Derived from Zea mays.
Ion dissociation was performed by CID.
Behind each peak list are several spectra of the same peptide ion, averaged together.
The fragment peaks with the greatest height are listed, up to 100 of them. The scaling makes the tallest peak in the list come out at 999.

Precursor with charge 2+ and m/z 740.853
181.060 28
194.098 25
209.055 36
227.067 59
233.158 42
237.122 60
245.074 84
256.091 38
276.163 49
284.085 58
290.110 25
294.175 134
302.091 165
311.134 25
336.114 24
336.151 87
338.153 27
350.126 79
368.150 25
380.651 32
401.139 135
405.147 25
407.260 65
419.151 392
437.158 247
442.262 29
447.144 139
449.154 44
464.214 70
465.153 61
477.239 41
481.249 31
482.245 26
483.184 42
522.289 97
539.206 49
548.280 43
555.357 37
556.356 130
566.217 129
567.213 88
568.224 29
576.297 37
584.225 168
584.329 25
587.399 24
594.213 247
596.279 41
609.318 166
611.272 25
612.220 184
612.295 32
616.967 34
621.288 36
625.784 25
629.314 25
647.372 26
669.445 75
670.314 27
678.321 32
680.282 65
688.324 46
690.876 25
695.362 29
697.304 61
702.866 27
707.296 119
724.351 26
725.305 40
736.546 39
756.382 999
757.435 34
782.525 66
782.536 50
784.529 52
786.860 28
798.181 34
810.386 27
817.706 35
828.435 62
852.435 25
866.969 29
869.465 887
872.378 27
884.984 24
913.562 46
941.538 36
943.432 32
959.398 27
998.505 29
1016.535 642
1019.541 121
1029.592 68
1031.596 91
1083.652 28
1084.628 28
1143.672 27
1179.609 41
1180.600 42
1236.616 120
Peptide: EDGYFIFSDIFK
P(correct): 99%
Close rivals: nothing close
Modified residues: none | Molecular formula: C72H97N13O21 | Bond coverage: 9 of 11 | Stretches of unproven order: E1-D2, F11-K12
Peak assignments: {"y2": 294.175, "y3": 407.260, "y4": 522.289, "y5": 609.318, "y6": 756.382, "y7": 869.465, "y8": 1016.535, "y9": 1179.609, "y10": 1236.616, "b2": 245.074, "b3": 302.091, "b4": 465.153, "b5": 612.220, "b6": 725.305, "b7": 872.378, "b8": 959.398, "y2-H2O": 276.163, "y7-NH3": 852.435, "y8-H2O": 998.505, "b2-H2O": 227.067, "b3-H2O": 284.085, "b4-H2O": 447.144, "b5-H2O": 594.213, "b6-H2O": 707.296, "a4": 437.158, "a5": 584.225, "a6": 697.304, "int(YF)": 311.134, "int(DGY)": 336.114, "int(FSD)": 350.126, "int(GYF)": 368.150, "int(DGYF)": 483.184, "y9 iso1": 1180.600}